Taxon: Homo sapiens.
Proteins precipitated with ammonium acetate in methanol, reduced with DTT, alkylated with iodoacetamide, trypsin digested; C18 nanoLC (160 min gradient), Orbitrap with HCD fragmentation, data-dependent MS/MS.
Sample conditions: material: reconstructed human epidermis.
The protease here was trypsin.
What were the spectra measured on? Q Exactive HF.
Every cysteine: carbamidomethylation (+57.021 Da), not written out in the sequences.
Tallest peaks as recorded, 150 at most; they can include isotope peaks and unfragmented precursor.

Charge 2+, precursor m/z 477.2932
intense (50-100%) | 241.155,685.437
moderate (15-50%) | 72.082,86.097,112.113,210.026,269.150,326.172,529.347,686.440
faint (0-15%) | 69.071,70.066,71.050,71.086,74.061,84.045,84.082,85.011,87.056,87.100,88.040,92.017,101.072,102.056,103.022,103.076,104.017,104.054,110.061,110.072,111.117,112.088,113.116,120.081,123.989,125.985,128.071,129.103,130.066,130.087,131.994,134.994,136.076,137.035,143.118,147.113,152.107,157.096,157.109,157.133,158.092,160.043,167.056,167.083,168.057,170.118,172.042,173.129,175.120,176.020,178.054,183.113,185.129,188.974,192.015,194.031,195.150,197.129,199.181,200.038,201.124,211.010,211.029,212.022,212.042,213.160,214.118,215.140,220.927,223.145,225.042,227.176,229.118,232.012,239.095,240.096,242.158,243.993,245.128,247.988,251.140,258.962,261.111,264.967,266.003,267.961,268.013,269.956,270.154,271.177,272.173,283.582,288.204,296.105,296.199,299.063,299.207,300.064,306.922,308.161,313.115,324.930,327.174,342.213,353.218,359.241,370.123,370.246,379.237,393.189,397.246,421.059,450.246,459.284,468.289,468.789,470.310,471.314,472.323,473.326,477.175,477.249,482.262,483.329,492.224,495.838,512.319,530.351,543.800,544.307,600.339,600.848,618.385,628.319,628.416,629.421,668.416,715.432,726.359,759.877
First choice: [Delta:H(2)C(2)]-ELGVGIALR
P(correct): 85%
PTMs: an acetaldehyde adduct on the N-terminus
Backbone bonds with an ion: 7 of 8
Protein: Fatty acid-binding protein 5 (FABP5, Q01469)
Location: 25-33
Order taken from the database: E1-L2
Assigned peaks: 241.155 -> a2, 685.437 -> y7, 529.347 -> y5, 86.097 -> immonium L/I, 326.172 -> b3, 269.150 -> b2, 686.440 -> y7 M+1, 72.082 -> immonium V, 175.120 -> y1, 628.416 -> y6, 242.158 -> a2 M+1, 530.351 -> y5 M+1, 129.103 -> int(GV-CO), 359.241 -> y3, 128.071 -> a1, 472.323 -> y4, 327.174 -> b3 M+1, 102.056 -> immonium E, 629.421 -> y6 M+1, 308.161 -> b3-H2O, 84.045 -> immonium E-H2O, 271.177 -> y2-NH3, 342.213 -> y3-NH3, 288.204 -> y2, 468.289 -> precursor-H2O++, 668.416 -> y7-NH3, 270.154 -> b2 M+1, 87.100 -> immonium L/I M+1, 158.092 -> y1-NH3, 512.319 -> y5-NH3, 473.326 -> y4 M+1, 112.088 -> immonium R-NH3, 482.262 -> b5, 185.129 -> int(IA), 251.140 -> b2-H2O, 157.096 -> int(GV), 214.118 -> int(GVG), 157.109 -> y1-H2O, 468.789 -> precursor-H2O++ M+1, 157.133 -> int(IA-CO)